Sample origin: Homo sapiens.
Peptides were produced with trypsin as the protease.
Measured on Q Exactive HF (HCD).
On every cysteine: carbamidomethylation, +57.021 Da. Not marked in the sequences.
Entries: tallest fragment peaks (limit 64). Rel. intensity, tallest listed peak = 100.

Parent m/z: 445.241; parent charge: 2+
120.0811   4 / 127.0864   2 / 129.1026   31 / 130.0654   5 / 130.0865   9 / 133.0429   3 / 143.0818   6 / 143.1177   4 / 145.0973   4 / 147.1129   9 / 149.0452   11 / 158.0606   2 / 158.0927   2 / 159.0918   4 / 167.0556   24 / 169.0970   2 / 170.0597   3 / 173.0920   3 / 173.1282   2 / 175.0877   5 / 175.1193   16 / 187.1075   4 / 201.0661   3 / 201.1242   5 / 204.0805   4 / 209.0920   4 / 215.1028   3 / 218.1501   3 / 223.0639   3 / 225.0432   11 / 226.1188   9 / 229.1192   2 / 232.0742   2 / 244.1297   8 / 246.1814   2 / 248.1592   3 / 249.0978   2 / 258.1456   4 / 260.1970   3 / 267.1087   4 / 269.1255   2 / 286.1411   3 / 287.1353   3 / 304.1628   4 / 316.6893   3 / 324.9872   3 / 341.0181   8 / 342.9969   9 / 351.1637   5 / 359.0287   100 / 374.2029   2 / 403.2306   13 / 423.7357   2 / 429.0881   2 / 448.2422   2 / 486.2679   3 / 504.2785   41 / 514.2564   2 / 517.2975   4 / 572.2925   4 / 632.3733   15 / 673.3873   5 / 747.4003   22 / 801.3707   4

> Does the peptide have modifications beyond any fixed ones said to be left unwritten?
Yes, the peptide carries carbamylation on the N-terminus.

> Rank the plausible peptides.
1) (carb)-VDKTVER	90%

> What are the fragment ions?
y1 at 175.1193, y2 at 304.1628, y3 at 403.2306, y4 at 504.2785, y5 at 632.3733, y5^2 at 316.6893, y6 at 747.4003, y6^2 at 374.2029, b1 at 143.0818, b4^2 at 244.1297, y1-NH3 at 158.0927, y2-NH3 at 287.1353, y4-H2O at 486.2679